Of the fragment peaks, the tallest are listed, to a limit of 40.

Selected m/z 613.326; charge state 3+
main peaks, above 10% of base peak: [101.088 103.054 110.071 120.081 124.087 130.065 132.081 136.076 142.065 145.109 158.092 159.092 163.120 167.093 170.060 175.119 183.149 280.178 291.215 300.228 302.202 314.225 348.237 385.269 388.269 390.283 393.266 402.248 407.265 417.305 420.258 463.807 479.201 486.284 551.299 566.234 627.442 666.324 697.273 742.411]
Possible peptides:
1. (+144.10)-K(+144.10)PIWLSQMSC(+57.02)SGR | 0.99
Calculated monoisotopic mass: 1836.9582 Da
Intensity explained: 28%
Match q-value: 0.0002
Source protein: CD5 antigen-like (CD5L, O43866)
Observed mass: 1836.956 Da
Order taken from the database: P2-I3, S6-Q7, C10-G12
Labelled peaks: cleaved tag = 145.109 | y1-NH3 = 158.092 | imm. W = 159.092 | y1 = 175.119 | b3 2+ = 314.225 | b4 2+ = 407.265 | b1 = 417.305 | b5 2+ = 463.807 | y4 = 479.201 | y5 = 566.234 | b3 = 627.442 | y6 = 697.273

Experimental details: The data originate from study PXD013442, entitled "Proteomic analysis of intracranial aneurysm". Source organism: Homo sapiens. Experimental condition: material: brain vessel tissue; groups in itraq mix: control and three intracranial aneurysm subgroups (pooled). The protease used was trypsin. Instrument used: LTQ Orbitrap. Fragmentation used: HCD.